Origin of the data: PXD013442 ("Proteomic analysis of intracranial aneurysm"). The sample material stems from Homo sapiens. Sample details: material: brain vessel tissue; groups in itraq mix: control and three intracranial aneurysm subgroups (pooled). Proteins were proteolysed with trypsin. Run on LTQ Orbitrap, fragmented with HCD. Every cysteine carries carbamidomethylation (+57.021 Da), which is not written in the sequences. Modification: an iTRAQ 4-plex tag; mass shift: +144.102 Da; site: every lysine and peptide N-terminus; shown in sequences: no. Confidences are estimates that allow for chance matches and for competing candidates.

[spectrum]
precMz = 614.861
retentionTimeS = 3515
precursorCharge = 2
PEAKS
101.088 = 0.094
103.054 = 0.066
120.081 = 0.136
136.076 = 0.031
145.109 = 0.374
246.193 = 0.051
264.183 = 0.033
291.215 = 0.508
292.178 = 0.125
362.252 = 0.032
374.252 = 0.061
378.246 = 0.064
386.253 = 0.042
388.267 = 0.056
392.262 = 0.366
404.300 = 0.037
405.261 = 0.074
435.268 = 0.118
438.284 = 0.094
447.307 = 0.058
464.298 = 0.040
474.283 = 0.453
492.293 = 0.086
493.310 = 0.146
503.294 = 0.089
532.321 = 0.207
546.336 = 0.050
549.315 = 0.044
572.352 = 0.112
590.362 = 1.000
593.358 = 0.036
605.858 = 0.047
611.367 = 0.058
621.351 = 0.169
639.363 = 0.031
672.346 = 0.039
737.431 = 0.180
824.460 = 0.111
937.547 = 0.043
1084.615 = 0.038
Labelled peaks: y1 291.215; y2 438.284; b3 386.253; b4 549.315; p-H2O++ 605.858; imm(F) 120.081; imm(Y) 136.076; intact tag 145.109
Best candidate: GIAYIEFK (0.75)
Observed mass: 1227.707 Da